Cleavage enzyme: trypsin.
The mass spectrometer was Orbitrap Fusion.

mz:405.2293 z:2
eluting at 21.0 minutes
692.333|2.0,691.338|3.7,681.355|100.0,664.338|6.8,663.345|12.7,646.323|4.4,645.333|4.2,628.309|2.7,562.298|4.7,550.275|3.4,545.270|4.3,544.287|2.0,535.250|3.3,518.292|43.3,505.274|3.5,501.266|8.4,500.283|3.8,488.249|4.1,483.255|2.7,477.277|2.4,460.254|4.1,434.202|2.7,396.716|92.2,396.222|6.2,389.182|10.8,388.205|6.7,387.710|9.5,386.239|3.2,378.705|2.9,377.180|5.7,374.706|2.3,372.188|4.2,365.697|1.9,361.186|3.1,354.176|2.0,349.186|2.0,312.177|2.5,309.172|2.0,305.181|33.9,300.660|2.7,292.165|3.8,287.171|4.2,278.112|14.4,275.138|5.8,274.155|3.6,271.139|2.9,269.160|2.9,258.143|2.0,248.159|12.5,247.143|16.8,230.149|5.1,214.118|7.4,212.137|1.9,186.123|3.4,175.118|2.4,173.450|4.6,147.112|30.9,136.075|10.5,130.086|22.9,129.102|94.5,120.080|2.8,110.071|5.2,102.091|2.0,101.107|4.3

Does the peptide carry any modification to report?
No reportable modification.

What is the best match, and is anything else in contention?
KYNVGTK - near certain, 99%

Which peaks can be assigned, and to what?
a1 (101.107), y1-H2O (129.102), y1-NH3 (130.086), Imm-Y (136.075), y1 (147.112), internal NV-CO (186.123), internal NV (214.118), y2-H2O (230.149), y2 (248.159), internal VGT (258.143), internal NVG (271.139), b2-H2O (274.155), b2-NH3 (275.138), internal YN (278.112), y3-H2O (287.171), b2 (292.165), y3 (305.181), internal NVGT (372.188), internal YNV (377.180), y4-H2O (386.239), b3-NH3 (389.182), precursor-H2O²⁺ (396.222), precursor-NH3²⁺ (396.716), internal YNVG (434.202), a4 (477.277), b4-NH3 (488.249), y5-H2O (500.283), y5-NH3 (501.266), b4 (505.274), y5 (518.292), b5-H2O (544.287), b5-NH3 (545.270), b5 (562.298), b6-H2O (645.333), b6-NH3 (646.323), b6 (663.345), y6 (681.355)

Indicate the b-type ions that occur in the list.
b2, b4, b5 and b6.

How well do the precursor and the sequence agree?
We calculate m/z 405.2294, so the error is -0.3 ppm.

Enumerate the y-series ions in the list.
y1, y2, y3, y5 and y6.

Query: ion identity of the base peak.
Peak at m/z 681.355, assigned y6: the last 6 residues (YNVGTK), charge 1+.